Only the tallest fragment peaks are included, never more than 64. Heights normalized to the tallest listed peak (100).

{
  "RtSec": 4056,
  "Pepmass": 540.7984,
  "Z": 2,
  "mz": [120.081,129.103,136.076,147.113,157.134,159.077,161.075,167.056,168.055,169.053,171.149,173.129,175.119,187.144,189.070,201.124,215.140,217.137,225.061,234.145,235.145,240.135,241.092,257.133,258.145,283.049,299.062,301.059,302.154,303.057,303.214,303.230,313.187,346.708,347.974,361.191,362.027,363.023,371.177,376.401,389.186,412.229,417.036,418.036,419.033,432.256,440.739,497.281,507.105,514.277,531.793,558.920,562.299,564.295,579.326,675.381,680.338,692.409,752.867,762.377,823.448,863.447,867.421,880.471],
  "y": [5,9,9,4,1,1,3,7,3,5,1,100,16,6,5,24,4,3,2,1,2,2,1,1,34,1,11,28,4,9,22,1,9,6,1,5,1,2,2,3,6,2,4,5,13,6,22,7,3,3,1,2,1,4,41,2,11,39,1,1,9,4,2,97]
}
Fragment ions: 175.119 y1 +R, 303.214 y2 +K, 432.256 y3 +E, 579.326 y4 +F, 692.409 y5 +I, 346.708 y5 2+, 823.448 y6 +M, 412.229 y6 2+, 880.471 y7 +G, 440.739 y7 2+, 497.281 y8 2+ +L, 201.124 b2 +SL, 258.145 b3 +G, 389.186 b4 +M, 562.299 y4-NH3, 675.381 y5-NH3, 863.447 y7-NH3, 240.135 b3-H2O, 371.177 b4-H2O, 173.129 a2, 361.191 a4, 531.793 p-H2O 2+, 161.075 int(GM-CO), 189.070 int(GM), 302.154 int(LGM), 120.081 imm. F
Candidates:
1) SLGMIFEKR	0.99
Precursor error: +2.3 ppm; Cleavages seen: 8 of 8; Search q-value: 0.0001; Protein: Ornithine transcarbamylase, mitochondrial (OTC, P00480); Location: 81-89; Organism: Homo sapiens; Measured neutral mass: 1079.582 Da

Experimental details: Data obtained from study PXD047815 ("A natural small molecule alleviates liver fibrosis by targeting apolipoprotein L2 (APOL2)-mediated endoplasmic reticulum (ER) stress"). Sample source (organism): Homo sapiens. Experimental condition: strain: LX-2; material: cell lysate; treatment: TGF-β1. Digestion protease: trypsin. Fragment spectra were generated by HCD and measured on Q Exactive.